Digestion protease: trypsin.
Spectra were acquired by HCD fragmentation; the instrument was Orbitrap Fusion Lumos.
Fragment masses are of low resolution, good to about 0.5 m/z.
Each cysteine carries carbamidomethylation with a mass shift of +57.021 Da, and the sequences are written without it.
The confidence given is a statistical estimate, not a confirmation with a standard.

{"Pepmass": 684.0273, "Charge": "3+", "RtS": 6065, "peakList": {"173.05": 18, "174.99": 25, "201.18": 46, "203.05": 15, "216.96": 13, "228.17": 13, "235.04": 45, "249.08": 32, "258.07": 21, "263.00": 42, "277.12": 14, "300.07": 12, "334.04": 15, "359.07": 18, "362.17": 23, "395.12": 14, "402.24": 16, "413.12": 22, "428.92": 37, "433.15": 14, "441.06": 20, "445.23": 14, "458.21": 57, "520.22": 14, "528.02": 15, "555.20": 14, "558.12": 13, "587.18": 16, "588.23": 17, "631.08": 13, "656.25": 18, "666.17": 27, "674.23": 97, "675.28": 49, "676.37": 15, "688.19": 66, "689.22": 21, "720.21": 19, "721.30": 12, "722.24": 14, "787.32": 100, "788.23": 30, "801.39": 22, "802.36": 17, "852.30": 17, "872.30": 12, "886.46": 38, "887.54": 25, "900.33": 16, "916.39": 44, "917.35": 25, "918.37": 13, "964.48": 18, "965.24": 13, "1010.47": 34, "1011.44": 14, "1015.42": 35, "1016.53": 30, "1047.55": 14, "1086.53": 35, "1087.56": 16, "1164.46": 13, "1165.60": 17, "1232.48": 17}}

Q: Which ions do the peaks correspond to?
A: y1 +R at 174.99, y3 +PW at 458.21, y4 +E at 587.18, y5 +S at 674.23, y6 +L at 787.32, y7 +V at 886.46, y8 +E at 1015.42, y9 +A at 1086.53, y12^2 +PFL at 722.24, b2 +YL at 277.12, b3 +G at 334.04, b4 +V at 433.15, b5 +S at 520.22, b9 at 964.48, b11 +AE at 1164.46, y5-H2O at 656.25, a2 at 249.08, y5 isotope at 675.28, y6 isotope at 788.23, y9 isotope at 1087.56

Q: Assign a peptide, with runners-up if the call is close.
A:
1. YLGVSSPFLAEVLSEPWR: 99%

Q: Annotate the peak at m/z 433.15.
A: You are looking at b4 at m/z 433.15, which corresponds to the first 4 residues (YLGV), charge 1+.

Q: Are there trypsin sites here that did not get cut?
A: Zero missed sites.

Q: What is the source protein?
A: Carnitine O-palmitoyltransferase 1, muscle isoform (CPT1B, Q92523), residues 666 to 683.